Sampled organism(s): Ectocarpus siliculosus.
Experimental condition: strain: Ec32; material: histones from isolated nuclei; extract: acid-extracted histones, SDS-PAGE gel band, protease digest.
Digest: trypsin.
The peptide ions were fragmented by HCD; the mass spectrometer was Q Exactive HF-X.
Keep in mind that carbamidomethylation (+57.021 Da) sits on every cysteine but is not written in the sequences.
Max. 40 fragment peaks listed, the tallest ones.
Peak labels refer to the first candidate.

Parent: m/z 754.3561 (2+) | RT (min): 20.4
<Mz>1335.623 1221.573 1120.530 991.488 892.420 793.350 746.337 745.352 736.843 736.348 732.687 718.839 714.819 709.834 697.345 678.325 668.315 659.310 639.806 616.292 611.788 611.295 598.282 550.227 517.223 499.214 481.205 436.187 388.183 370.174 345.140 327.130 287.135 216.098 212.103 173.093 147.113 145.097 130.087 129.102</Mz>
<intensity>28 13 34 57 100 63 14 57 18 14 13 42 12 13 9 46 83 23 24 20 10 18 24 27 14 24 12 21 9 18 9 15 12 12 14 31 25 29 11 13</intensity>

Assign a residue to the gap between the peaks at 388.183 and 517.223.
Observed difference: 129.040. Matching residue: glutamate (E). Residue mass: 129.043.

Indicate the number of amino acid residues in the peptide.
It contains 14 residues.

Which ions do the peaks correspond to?
m/z 147.113: y1
m/z 436.187: y3
m/z 550.227: y4
m/z 678.325: y5
m/z 793.350: y6
m/z 892.420: y7
m/z 991.488: y8
m/z 1120.530: y9
m/z 1221.573: y10
m/z 611.295: y10++
m/z 639.806: y11++
m/z 1335.623: y12
m/z 668.315: y12++
m/z 718.839: y13++
m/z 173.093: b2
m/z 287.135: b4
m/z 388.183: b5
m/z 517.223: b6
m/z 616.292: b7
m/z 129.102: y1-H2O
m/z 130.087: y1-NH3
m/z 659.310: y12-H2O++
m/z 709.834: y13-H2O++
m/z 212.103: b3-H2O
m/z 370.174: b5-H2O
m/z 499.214: b6-H2O
m/z 598.282: b7-H2O
m/z 697.345: b8-H2O
m/z 145.097: a2
m/z 745.352: precursor-H2O++
m/z 216.098: int(TGG)
m/z 345.140: int(GGTE)

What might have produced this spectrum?
ATGGTEVVDKNCEK
Estimated confidence: very strong, 99%
Other contenders: nothing close

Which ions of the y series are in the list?
y1, y3, y4, y5, y6, y7, y8, y9, y10, y11, y12 and y13.

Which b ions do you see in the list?
b2, b4, b5, b6 and b7.

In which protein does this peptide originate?
proteasome endopeptidase complex (Esi_0232_0007, D7FSE0), residues 86 to 99.